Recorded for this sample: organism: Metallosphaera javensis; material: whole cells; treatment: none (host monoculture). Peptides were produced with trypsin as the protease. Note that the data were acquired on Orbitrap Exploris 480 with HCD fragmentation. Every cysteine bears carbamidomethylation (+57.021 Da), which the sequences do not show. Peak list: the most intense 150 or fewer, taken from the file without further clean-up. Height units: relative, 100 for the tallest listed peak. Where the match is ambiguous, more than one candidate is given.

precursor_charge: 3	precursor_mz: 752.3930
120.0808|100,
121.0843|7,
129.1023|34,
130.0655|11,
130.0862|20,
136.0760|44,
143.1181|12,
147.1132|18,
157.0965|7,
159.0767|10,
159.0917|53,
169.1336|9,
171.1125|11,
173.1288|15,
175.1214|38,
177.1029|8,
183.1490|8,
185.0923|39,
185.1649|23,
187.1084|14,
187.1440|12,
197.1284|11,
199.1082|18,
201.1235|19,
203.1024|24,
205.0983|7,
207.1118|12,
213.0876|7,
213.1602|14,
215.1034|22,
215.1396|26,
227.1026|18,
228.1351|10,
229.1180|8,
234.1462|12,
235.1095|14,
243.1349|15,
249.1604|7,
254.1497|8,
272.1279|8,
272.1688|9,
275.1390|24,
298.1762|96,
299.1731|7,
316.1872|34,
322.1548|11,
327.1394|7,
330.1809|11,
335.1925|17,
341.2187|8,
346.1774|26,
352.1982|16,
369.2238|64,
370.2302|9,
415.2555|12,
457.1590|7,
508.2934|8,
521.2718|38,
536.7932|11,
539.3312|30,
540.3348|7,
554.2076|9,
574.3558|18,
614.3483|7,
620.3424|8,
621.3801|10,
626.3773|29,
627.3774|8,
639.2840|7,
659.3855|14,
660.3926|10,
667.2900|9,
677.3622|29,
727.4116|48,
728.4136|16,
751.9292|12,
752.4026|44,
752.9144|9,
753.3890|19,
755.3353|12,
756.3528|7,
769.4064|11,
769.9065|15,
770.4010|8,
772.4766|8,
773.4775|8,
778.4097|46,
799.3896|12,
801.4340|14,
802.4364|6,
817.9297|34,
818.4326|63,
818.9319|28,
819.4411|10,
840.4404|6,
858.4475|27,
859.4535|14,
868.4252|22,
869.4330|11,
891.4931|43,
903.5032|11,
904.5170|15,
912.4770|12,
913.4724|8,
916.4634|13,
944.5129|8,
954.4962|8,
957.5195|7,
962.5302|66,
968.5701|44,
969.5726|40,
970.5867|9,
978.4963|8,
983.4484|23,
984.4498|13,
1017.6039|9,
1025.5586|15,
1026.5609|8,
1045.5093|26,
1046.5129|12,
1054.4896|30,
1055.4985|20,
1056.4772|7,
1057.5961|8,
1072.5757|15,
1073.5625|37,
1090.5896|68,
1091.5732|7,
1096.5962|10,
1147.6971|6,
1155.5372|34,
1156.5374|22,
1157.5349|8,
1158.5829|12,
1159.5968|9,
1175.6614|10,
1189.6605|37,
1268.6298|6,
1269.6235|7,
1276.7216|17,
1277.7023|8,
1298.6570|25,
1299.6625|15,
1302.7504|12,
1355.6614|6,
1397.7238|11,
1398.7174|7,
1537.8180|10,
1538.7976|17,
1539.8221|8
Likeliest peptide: ASWFAVHILASDVMTSGIPPR, 99%
Mods: none
Elemental formula: C103H159N27O28S
Precursor mass error: +0.1 ppm
Observed mass: 2254.157 Da
Residues whose order the peaks leave open: A1-S2, W3-H7, S11-D12, T15-S16, G17-I18
Ion assignments: 120.0808 Imm-F, 369.2238 y3+, 159.0917 Imm-W, 727.4116 y7+, 175.1214 y1+, 539.3312 y5+, 858.4475 y8+, 1298.6570 b12+, 352.1982 y3-NH3+, 728.4136 y7+ iso1, 1299.6625 b12+ iso1, 1025.5586 b9+, 859.4535 y8+ iso1, 799.3896 b7+, 912.4770 b8+, 1397.7238 b13+, 1096.5962 b10+, 159.0767 b2+, 370.2302 y3+ iso1, 272.1688 y2+, 1026.5609 b9+ iso1, 913.4724 b8+ iso1, 121.0843 Imm-F iso1, 957.5195 y9+, 1398.7174 b13+ iso1, 540.3348 y5+ iso1, 840.4404 y8-H2O+
Another precursor seems to contribute: TTLVQALTGVWTSK, 2+, precursor 752.92. Ions: 147.1132 y1+, 203.1024 b2+, 234.1462 y2+, 316.1872 b3+, 335.1925 y3+, 415.2555 b4+, 521.2718 y4+, 614.3483 b6+, 620.3424 y5+, 677.3622 y6+, 778.4097 y7+, 891.4931 y8+, 962.5302 y9+, 1090.5896 y10+, 1189.6605 y11+, 1302.7504 y12+